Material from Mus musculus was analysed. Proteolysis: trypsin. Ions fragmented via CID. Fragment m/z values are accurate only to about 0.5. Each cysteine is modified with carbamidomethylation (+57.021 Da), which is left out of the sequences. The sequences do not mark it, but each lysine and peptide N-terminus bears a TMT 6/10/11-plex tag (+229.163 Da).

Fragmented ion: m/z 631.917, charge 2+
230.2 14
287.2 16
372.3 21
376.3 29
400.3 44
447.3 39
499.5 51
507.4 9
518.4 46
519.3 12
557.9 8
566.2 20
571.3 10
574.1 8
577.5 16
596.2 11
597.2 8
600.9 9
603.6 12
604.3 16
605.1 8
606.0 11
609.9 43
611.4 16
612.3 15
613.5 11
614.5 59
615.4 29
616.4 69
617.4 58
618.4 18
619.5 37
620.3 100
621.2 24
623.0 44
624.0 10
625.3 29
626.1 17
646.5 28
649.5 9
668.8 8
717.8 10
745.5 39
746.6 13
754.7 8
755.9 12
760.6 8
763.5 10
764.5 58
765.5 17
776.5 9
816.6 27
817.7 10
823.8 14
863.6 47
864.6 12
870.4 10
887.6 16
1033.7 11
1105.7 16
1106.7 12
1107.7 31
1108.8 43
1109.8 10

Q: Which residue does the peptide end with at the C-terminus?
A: K = lysine.

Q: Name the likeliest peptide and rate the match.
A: GIVFVAAK [near certain, 99%]

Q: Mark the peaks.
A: 376.3 y1, 447.3 y2, 518.4 y3, 764.5 y5, 863.6 y6, 287.2 b1, 400.3 b2, 499.5 b3, 646.5 b4, 745.5 b5, 816.6 b6, 887.6 b7, 372.3 a2, 623.0 prec-H2O^2+, 519.3 y3 13C, 746.6 b5 13C, 765.5 y5 13C, 817.7 b6 13C, 864.6 y6 13C